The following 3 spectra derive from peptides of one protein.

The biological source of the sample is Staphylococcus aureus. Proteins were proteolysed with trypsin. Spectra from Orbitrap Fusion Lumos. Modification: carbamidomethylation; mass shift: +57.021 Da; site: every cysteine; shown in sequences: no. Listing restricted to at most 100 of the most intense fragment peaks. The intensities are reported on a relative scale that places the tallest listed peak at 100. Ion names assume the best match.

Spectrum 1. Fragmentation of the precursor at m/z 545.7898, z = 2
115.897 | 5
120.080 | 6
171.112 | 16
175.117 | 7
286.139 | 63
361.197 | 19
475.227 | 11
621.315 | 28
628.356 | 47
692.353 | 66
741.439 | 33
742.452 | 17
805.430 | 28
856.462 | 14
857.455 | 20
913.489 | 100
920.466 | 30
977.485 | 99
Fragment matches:
- b2, 171.112
- y1, 175.117
- b3, 286.139
- y2, 361.197
- y4, 621.315
- y5-CH4SO, 628.356
- y5, 692.353
- y6-CH4SO, 741.439
- y6, 805.430
- y7-CH4SO, 856.462
- y8-CH4SO, 913.489
- y7, 920.466
- y8, 977.485
Suggested sequence: LGDLAM[Oxidation]IWR [99%]

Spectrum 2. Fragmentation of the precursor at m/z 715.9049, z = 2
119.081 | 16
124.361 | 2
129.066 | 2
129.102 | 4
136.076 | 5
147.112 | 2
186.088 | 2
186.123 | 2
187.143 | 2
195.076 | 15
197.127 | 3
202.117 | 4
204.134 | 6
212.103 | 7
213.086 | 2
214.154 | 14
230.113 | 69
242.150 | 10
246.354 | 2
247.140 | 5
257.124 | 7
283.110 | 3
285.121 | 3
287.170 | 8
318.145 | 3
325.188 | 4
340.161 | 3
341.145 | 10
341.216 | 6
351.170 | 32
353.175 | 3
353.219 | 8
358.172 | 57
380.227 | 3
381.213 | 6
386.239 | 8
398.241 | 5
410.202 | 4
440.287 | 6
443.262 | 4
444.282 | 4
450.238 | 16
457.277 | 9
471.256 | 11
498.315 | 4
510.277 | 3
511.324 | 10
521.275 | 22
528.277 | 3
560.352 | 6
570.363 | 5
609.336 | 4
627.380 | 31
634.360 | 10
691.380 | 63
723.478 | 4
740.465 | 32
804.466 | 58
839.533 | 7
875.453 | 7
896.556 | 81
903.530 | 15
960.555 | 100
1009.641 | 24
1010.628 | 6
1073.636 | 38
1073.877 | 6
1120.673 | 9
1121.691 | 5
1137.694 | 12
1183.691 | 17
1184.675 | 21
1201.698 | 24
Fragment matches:
- y1-H2O, 129.102
- y1, 147.112
- y2-H2O, 186.123
- a2, 202.117
- y2, 204.134
- b2-H2O, 212.103
- b2-NH3, 213.086
- internal QI-CO, 214.154
- b2, 230.113
- internal QI, 242.150
- internal QQ, 257.124
- y3-CH4SO, 287.170
- internal AVM[Oxidation], 318.145
- b3-H2O, 340.161
- b3-NH3, 341.145
- internal GLAV, 341.216
- y3, 351.170
- b3, 358.172
- y4-CH4SO, 386.239
- internal QIGV, 398.241
- a4, 443.262
- y4, 450.238
- y5-CH4SO, 457.277
- b4, 471.256
- y5, 521.275
- b5, 528.277
- y6-CH4SO, 570.363
- b6-H2O, 609.336
- y7-CH4SO, 627.380
- y6, 634.360
- y7, 691.380
- y8-CH4SO, 740.465
- y8, 804.466
- y9-CH4SO, 839.533
- y10-CH4SO, 896.556
- y9, 903.530
- y10, 960.555
- y11-CH4SO, 1009.641
- y11, 1073.636
- y12-CH4SO, 1137.694
- y12-NH3, 1184.675
- y12, 1201.698
Suggested sequence: TQQIGVIGLAVM[Oxidation]GK [99%]

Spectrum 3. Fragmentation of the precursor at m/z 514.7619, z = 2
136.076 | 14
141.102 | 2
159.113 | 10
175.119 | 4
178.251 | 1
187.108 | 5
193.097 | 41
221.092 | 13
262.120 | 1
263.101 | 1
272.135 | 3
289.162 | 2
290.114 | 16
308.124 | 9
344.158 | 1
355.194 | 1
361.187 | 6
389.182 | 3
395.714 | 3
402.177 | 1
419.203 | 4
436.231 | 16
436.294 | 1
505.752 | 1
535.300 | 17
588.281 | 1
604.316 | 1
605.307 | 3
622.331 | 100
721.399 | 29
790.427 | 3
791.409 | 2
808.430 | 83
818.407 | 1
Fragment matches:
- imm Y, 136.076
- internal SV-CO, 159.113
- y1, 175.119
- internal SV, 187.108
- a2, 193.097
- b2, 221.092
- internal FN, 262.120
- y2-NH3, 272.135
- y2, 289.162
- b3-H2O, 290.114
- b3, 308.124
- internal VFN, 361.187
- b4-H2O, 389.182
- y7-H2O²⁺, 395.714
- y3-NH3, 419.203
- y3, 436.231
- precursor-H2O²⁺, 505.752
- y4, 535.300
- y5-H2O, 604.316
- y5-NH3, 605.307
- y5, 622.331
- y6, 721.399
- y7-H2O, 790.427
- y7-NH3, 791.409
- y7, 808.430
Suggested sequence: GYSVSVFNR [99%]

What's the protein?
6-phosphogluconate dehydrogenase, decarboxylating (gnd, Q931R3).

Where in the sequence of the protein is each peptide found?
TQQIGVIGLAVMGK (2-15), GYSVSVFNR (25-33), LGDLAMIWR (352-360).

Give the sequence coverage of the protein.
Of the 468 residues in the protein, the peptides cover 32, or 7%.